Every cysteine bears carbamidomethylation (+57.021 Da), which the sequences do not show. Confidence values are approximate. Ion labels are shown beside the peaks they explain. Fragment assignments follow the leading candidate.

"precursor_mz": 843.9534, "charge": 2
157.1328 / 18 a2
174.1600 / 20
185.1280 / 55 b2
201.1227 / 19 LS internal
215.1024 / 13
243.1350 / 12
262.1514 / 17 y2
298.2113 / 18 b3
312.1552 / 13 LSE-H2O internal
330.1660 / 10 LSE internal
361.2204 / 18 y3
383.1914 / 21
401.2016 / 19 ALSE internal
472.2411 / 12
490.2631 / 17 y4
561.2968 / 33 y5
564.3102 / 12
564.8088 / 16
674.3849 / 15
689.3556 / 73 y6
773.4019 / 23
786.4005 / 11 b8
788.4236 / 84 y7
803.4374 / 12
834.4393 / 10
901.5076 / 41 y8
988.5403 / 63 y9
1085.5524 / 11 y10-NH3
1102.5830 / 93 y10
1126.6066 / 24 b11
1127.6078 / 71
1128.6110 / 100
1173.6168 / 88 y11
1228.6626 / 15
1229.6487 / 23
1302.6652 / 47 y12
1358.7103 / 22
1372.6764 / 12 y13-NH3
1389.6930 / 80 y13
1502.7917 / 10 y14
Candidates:
1. LALSEANSLVQAEVSR 99%
Theoretical neutral mass: 1685.8948 Da
Precursor mass error: -1.5 ppm
Explained intensity: 69%
Precursor neutral mass: 1685.892 Da
Order not fixed by the main ion series: L1-A2, S15-R16

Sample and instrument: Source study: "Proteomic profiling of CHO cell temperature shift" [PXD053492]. Sample organism: Cricetulus griseus. Recorded for this sample: strain: CHO-K1 (monoclonal antibody producing); material: cells; medium: SFM-II; treatment: temperature shift to 31 °C. Cleavage enzyme: trypsin. Acquisition details: instrument Orbitrap Eclipse, fragmentation HCD.